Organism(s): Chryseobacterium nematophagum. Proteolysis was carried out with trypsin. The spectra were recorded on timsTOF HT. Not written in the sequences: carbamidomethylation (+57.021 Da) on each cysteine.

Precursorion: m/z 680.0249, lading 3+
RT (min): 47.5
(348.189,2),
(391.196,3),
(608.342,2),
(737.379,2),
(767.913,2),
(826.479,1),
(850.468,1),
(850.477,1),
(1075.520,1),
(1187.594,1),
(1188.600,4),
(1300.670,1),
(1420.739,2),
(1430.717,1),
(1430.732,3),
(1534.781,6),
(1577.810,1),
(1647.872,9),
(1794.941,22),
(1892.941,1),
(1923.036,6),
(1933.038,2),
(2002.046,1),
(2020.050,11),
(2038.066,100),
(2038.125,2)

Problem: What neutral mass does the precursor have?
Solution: That works out to 2037.053 Da: (m/z − 1.00728) × 3.

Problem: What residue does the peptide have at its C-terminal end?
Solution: It is lysine (K).

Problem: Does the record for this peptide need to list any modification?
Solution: No, nothing to report.

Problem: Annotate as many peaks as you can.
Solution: 348.189 y3 | 608.342 y5 | 737.379 y6 | 850.468 y7 | 1420.739 y12 | 1534.781 y13 | 1647.872 y14 | 1794.941 y15 | 1923.036 y16 | 391.196 b3 | 1075.520 b9 | 1188.600 b10 | 1430.732 b12 | 1577.810 b13 | 2038.066 parent

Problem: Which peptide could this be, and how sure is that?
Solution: DKFINGRDEIIEFLSNK
Confidence in the match: 99%
Close rivals: none found

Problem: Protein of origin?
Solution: Nuclear transport factor 2 family protein (D1632_15620, A0A3M7L8C2), residues 48 to 64.

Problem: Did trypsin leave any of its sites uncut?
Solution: 2 found, after K2 and R7.